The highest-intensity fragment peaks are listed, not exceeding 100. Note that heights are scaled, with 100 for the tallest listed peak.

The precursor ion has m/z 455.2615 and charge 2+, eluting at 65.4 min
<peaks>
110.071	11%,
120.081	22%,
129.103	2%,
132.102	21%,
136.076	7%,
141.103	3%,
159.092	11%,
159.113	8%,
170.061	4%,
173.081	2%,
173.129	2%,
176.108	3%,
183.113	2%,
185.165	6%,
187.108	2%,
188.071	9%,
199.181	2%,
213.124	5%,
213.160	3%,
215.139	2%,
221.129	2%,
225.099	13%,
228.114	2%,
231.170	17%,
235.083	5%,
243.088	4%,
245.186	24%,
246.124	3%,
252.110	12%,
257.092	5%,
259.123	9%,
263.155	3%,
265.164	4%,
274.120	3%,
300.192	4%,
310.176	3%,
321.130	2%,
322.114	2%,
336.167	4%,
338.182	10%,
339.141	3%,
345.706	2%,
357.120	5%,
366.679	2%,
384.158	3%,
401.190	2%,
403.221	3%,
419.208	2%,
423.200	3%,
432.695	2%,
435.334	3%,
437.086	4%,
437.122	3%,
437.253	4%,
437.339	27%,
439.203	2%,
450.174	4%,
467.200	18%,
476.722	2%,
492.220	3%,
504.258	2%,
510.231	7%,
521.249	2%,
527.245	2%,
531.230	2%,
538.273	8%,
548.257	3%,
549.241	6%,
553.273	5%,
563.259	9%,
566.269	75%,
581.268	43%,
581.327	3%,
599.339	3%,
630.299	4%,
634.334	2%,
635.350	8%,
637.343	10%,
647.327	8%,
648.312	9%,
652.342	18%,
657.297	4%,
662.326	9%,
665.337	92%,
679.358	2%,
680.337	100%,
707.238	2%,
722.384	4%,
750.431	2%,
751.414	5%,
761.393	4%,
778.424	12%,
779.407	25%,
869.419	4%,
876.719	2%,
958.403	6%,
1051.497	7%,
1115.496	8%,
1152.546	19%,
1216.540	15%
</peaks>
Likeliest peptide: NHSGAVVLL
Confidence in the match: 0.99
PTMs: none | Formula: C40H68N12O12 | Theoretical neutral mass: 908.5080 Da | Cleavages seen: 6 of 8 | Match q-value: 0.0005 | Protein match: Integrin alpha-6 (ITGA6, P23229) | Protein positions: 323-331 | Measured neutral mass: 908.508 Da
Fragment assignments: y1 (132.102), y2 (245.186), b2 (252.110), b3 (339.141), b5 (467.200), b6 (566.269), b7 (665.337), b8 (778.424), b2-NH3 (235.083), b3-H2O (321.130), b3-NH3 (322.114), b5-NH3 (450.174), b5-H2O++ (225.099), b6-H2O (548.257), b6-NH3 (549.241), b7-H2O (647.327), b7-NH3 (648.312), b8-NH3 (761.393), a5 (439.203), a6 (538.273), a7 (637.343), a8 (750.431), H immonium (110.071)

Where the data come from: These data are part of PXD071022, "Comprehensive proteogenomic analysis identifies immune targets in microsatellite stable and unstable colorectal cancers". Sample origin: Homo sapiens. Experimental condition: material: primary tumor tissue (colon); clinical group: colorectal adenocarcinoma; extract: HLA class I peptides (W6/32 immunoprecipitation). The samples were not digested with a protease. Spectra were acquired on Orbitrap Ascend.